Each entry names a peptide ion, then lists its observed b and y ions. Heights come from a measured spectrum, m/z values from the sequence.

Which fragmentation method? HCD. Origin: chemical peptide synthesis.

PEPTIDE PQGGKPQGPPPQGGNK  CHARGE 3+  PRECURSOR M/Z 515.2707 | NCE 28
(147.113,4) y1
(226.119,38) b2
(283.140,3) b3
(349.185,3) y7^2+
(375.199,3) y4
(375.698,5) b8^2+
(397.711,6) y8^2+
(424.225,7) b9^2+
(468.257,5) b5
(472.751,5) b10^2+
(538.778,9) y11^2+
(585.307,7) b12^2+
(600.310,10) y6
(631.336,4) y13^2+
(659.847,100) y14^2+
(697.363,16) y7
(699.350,4) b15^2+
(723.876,42) y15^2+
(750.389,4) b8
(794.416,9) y8
(851.437,9) y9
(1076.548,8) y11

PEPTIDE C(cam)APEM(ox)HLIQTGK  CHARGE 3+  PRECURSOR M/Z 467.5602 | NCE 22
(147.113,1) y1
(232.075,16) b2
(305.182,1) y3
(371.636,1) b6^2+
(398.737,1) y7^2+
(428.178,2) b7^2+
(433.241,1) y4
(458.170,1) b4
(472.255,4) y8^2+
(536.776,2) y9^2+
(546.325,4) y5
(548.749,1) b9^2+
(585.303,100) y10^2+
(620.821,5) y11^2+
(627.784,1) b11^2+
(659.409,1) y6
(796.468,1) y7

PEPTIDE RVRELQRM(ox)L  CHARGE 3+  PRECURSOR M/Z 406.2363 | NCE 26
(132.102,34) y1
(206.643,98) b3^2+
(256.177,27) b2
(271.164,79) b4^2+
(279.137,23) y2
(327.706,41) b5^2+
(391.735,100) b6^2+
(435.238,31) y3
(469.786,70) b7^2+
(481.266,14) y7^2+
(530.800,26) y8^2+
(563.297,82) y4
(676.381,27) y5
(805.424,9) y6

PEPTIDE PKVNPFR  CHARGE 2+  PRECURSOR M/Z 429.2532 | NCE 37
(175.119,28) y1
(226.155,22) b2
(322.187,2) y2
(325.223,10) b3
(342.197,8) b6^2+
(380.727,8) y6^2+
(419.240,31) y3
(533.283,45) y4
(632.352,100) y5
(760.446,42) y6

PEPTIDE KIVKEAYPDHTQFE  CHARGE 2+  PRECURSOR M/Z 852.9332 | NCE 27
(148.060,7) y1
(242.186,10) b2
(295.129,15) y2
(341.255,31) b3
(423.187,12) y3
(469.350,22) b4
(524.235,6) y4
(591.319,18) b10^2+
(598.392,14) b5
(641.843,25) b11^2+
(661.294,27) y5
(669.429,25) b6
(682.810,5) y11^2+
(705.872,100) b12^2+
(732.344,26) y12^2+
(776.321,3) y6
(779.407,81) b13^2+
(788.886,12) y13^2+
(832.493,85) b7
(873.374,96) y7
(929.545,4) b8
(1036.437,27) y8
(1044.572,19) b9
(1107.474,24) y9
(1181.631,19) b10
(1236.517,21) y10
(1282.679,13) b11
(1364.612,15) y11
(1463.680,7) y12

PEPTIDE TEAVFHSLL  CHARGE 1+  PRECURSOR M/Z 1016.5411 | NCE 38
(231.098,76) b2
(302.135,100) b3
(401.203,22) b4
(469.277,16) y4
(685.330,13) b6

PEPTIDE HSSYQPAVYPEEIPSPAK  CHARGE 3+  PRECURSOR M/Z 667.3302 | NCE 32
(147.113,8) y1
(218.150,1) y2
(225.098,6) b2
(302.130,31) b5^2+
(312.130,2) b3
(315.203,29) y3
(350.656,41) b6^2+
(386.175,31) b7^2+
(402.235,5) y4
(435.709,5) b8^2+
(475.194,14) b4
(484.258,53) y9^2+
(499.287,81) y5
(565.790,13) y10^2+
(603.252,100) b5
(612.372,12) y6
(741.414,17) y7
(771.342,50) b7
(843.394,4) b15^2+
(870.410,62) b8
(967.509,95) y9
(1033.474,14) b9
(1130.573,24) y10
(1229.641,9) y11
(1388.612,1) b12

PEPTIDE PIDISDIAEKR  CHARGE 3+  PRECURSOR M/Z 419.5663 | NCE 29
(152.111,2) y2^2+
(175.119,13) y1
(211.144,19) b2
(216.632,2) y3^2+
(252.150,22) y4^2+
(303.214,33) y2
(308.692,50) y5^2+
(326.171,32) b3
(366.206,6) y6^2+
(409.722,33) y7^2+
(432.257,38) y3
(439.255,14) b4
(466.264,27) y8^2+
(503.294,100) y4
(523.777,84) y9^2+
(526.287,4) b5
(580.320,43) y10^2+
(616.378,19) y5
(641.314,49) b6
(731.405,17) y6
(754.398,3) b7
(818.437,53) y7
(825.435,1) b8
(931.521,6) y8
(1046.548,5) y9

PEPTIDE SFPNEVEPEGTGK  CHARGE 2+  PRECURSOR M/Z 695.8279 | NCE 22
(204.134,1) y2
(235.108,2) b2
(362.203,1) y4
(578.778,100) y11^2+
(588.299,5) y6
(652.312,2) y12^2+
(674.314,1) b6
(717.341,4) y7
(803.357,1) b7
(816.410,4) y8
(945.452,2) y9
(1059.495,2) y10
(1156.548,7) y11

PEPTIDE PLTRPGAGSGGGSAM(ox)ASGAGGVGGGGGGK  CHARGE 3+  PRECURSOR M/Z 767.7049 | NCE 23
(432.220,18) y6
(459.225,11) y13^2+
(468.293,13) b4
(489.242,46) y7
(494.744,10) y14^2+
(548.281,16) b13^2+
(568.262,27) y15^2+
(583.799,35) b14^2+
(588.310,13) y8
(603.780,18) y16^2+
(645.331,33) y9
(657.317,99) b15^2+
(675.807,14) y18^2+
(692.836,100) b16^2+
(702.353,94) y10
(736.352,70) b17^2+
(764.862,35) b18^2+
(773.390,40) y11
(800.381,83) b19^2+
(828.892,35) b20^2+
(830.411,96) y12
(857.402,18) b21^2+
(906.937,30) b22^2+
(917.444,99) y13
(988.481,50) y14
(1008.522,12) b12
(1045.985,14) y27^2+
(1135.516,19) y15
(1166.591,20) b14

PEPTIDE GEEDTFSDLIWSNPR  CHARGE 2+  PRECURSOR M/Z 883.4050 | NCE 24
(175.119,4) y1
(187.071,16) b2
(272.172,29) y2
(316.114,3) b3
(386.215,21) y3
(431.141,6) b4
(473.247,39) y4
(532.189,17) b5
(659.326,100) y5
(679.257,11) b6
(766.289,5) b7
(772.410,37) y6
(790.373,3) y13^2+
(881.316,5) b8
(885.494,20) y7
(994.400,13) b9
(1000.521,25) y8
(1087.553,64) y9
(1107.484,19) b10
(1234.621,38) y10
(1293.563,8) b11
(1335.669,13) y11
(1380.595,4) b12
(1450.696,11) y12
(1494.638,2) b13
(1579.739,3) y13

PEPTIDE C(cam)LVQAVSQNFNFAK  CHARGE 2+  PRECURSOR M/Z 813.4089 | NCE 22
(147.113,10) y1
(218.150,13) y2
(274.122,47) b2
(365.218,8) y3
(373.190,58) b3
(479.261,9) y4
(501.249,18) b4
(572.286,41) b5
(626.330,9) y5
(627.317,10) y11^2+
(671.354,34) b6
(676.852,10) y12^2+
(740.373,16) y6
(758.387,8) b7
(868.431,17) y7
(955.463,100) y8
(1054.532,52) y9
(1125.569,60) y10
(1147.556,4) b10
(1253.627,60) y11
(1352.696,27) y12
(1408.668,9) b12

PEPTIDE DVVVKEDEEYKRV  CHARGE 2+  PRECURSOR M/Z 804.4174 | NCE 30
(215.103,65) b2
(274.187,10) y2
(314.171,100) b3
(402.282,6) y3
(413.239,15) b4
(469.733,1) y7^2+
(534.254,2) y8^2+
(541.334,1) b5
(565.346,14) y4
(598.301,62) y9^2+
(647.836,63) y10^2+
(670.377,10) b6
(694.388,11) y5
(697.370,47) y11^2+
(745.878,11) b12^2+
(746.904,19) y12^2+
(785.404,8) b7
(823.431,25) y6
(914.447,2) b8
(938.458,31) y7
(1043.489,1) b9
(1067.500,69) y8
(1195.595,63) y9
(1294.664,28) y10
(1334.647,2) b11
(1393.732,4) y11